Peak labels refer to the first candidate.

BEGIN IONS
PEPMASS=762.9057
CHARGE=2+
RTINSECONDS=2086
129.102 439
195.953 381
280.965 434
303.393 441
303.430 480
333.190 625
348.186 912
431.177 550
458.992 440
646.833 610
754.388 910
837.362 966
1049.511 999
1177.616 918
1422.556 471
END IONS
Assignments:
| m/z | ion |
|---|---|
| 348.186 | y(3) +NSK |
| 837.362 | b(7) |
| 1049.511 | b(9) +VI |
| 1177.616 | b(10) +K |
| 129.102 | y(1)-H2O |
| 754.388 | prec-NH3^2 |
Proposed sequence: TRETYADVIKNSK
Match confidence: 90%
Formula: C65H109N19O23
Calculated monoisotopic mass: 1523.7944 Da
Matched intensity: 54%
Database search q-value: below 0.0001
Taxon: Bacillus atrophaeus
Residues the ladder does not order: T1-D7, V8-I9, N11-K13

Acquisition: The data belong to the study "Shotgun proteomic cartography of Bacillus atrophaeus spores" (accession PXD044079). The sample was taken from Bacillus atrophaeus ATCC 9372. Sample details: strain: ATCC 9372; material: spores; extract: SDS-PAGE single band, trypsin digest. Protease for the digest: trypsin. The experiment used Q Exactive HF as its mass spectrometer.